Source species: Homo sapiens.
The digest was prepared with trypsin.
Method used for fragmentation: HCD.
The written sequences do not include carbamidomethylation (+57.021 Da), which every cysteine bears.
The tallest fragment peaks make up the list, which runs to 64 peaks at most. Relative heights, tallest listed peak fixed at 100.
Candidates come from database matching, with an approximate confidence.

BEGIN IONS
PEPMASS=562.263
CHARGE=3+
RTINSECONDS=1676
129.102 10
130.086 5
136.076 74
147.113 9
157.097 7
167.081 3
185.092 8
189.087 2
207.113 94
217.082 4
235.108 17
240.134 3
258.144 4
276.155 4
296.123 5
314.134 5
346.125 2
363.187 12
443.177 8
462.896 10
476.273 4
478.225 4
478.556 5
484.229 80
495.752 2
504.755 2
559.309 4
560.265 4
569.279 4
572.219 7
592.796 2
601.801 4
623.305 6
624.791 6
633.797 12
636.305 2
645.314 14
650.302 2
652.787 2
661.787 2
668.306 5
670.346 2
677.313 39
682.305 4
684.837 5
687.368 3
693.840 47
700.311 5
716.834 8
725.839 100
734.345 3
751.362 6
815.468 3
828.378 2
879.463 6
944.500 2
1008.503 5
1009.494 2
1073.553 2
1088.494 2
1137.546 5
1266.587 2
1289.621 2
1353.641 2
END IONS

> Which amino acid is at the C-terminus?
Lysine, written K.

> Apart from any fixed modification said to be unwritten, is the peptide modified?
Yes. Mods: oxidation on M10.

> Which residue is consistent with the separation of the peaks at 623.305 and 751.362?
The step is 128.057; glutamine (Q) has residue mass 128.059 and matches it.

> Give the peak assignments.
129.102 -> y1-H2O+; 130.086 -> y1-NH3+; 136.076 -> imm Y; 147.113 -> y1+; 157.097 -> int(PS-CO); 167.081 -> int(PS-H2O); 185.092 -> int(PS); 189.087 -> int(SE-CO); 207.113 -> a2+; 217.082 -> int(SE); 235.108 -> b2+; 258.144 -> y2-H2O+; 276.155 -> y2+; 296.123 -> int(PSE-H2O); 314.134 -> int(PSE); 346.125 -> int(SEE); 363.187 -> y3+; 443.177 -> int(PSEE); 476.273 -> y4+; 484.229 -> y12+++; 495.752 -> y8-H2O++; 504.755 -> y8++; 559.309 -> y5-CH4SO+; 560.265 -> y9-H2O++; 569.279 -> y9++; 572.219 -> int(PSEEE); 601.801 -> y10-CH4SO++; 623.305 -> y5+; 624.791 -> y10-H2O++; 633.797 -> y10++; 645.314 -> y11-CH4SO++; 668.306 -> y11-H2O++; 677.313 -> y11++; 687.368 -> y6-CH4SO+; 693.840 -> y12-CH4SO++; 700.311 -> int(PSEEEK); 716.834 -> y12-H2O++; 725.839 -> y12++; 734.345 -> y6-NH3+; 751.362 -> y6+; 879.463 -> y7+; 944.500 -> y8-CH4SO+; 1008.503 -> y8+; 1073.553 -> y9-CH4SO+; 1137.546 -> y9+; 1266.587 -> y10+; 1289.621 -> y11-CH4SO+

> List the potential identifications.
AYPSEEEKQM(ox)LSEK
Reliability: secure